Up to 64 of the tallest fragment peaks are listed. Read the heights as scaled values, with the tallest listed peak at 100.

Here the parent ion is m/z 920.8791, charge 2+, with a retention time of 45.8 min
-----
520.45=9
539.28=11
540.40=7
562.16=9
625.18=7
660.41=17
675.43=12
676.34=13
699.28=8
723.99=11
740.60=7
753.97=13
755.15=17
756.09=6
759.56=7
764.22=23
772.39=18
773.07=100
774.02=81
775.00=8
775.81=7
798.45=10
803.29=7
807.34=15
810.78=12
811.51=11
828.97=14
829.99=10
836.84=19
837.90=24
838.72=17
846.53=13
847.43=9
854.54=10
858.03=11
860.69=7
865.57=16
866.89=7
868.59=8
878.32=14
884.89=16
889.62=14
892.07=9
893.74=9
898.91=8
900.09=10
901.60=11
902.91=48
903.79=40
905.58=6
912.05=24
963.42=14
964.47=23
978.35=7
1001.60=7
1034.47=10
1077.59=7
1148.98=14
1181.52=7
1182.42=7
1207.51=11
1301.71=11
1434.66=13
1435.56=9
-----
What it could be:
* GDRSEDFGVNEDLADSD [very strong]
Mods: none | Precursor error: +2.3 ppm | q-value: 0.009 | From protein: Annexin A1 (ANXA1, P04083) | Precursor neutral mass: 1839.744 Da | Order taken from the database: G1-D6, G8-V9, E11-L13, A14-S16
Explained peaks:
764.22 y7
878.32 y8
1034.47 y10
1181.52 y11
660.41 b6
807.34 b7
963.42 b9
1077.59 b10
539.28 b10^2+
1434.66 b13
854.54 b16^2+
912.05 precursor-H2O^2+
1182.42 y11 isotope
1435.56 b13 isotope

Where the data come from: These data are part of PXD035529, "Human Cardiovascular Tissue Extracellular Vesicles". Sample details: organism: Homo sapiens; material: carotid artery tissue extracellular vesicles. The proteins had been digested by trypsin. Instrument and fragmentation method: Orbitrap Fusion Lumos, CID. Expect fragment mass errors of up to 0.5 m/z.